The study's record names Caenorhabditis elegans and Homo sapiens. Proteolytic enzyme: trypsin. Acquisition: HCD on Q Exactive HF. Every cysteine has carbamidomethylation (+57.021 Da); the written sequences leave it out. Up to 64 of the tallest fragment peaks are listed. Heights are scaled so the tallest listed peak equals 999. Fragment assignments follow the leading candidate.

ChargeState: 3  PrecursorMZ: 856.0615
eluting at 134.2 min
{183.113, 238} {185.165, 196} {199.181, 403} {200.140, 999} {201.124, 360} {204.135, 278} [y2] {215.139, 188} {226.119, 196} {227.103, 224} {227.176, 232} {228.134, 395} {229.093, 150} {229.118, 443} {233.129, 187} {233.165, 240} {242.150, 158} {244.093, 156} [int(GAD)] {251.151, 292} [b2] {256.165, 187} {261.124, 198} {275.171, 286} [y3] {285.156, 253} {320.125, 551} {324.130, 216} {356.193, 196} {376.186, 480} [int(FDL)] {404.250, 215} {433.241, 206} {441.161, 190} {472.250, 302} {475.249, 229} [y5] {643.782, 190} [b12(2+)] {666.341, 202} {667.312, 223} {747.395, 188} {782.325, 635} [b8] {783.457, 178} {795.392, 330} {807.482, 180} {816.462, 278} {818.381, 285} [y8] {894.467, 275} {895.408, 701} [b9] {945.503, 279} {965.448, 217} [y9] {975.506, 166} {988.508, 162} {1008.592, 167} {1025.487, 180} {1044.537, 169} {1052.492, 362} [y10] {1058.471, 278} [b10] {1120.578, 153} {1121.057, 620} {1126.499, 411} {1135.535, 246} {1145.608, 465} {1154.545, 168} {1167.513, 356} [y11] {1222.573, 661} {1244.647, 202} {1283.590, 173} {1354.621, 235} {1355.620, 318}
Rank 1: HLCAGGADLYNNLDSFDLDAEAGK, confident
Molecular formula: C109H164N30O40S
Calculated monoisotopic mass: 2565.1442 Da
Precursor error: +7.2 ppm
Protein: Glycogen [starch] synthase (gsy-1, Q9U2D9)
Precursor neutral mass: 2565.163 Da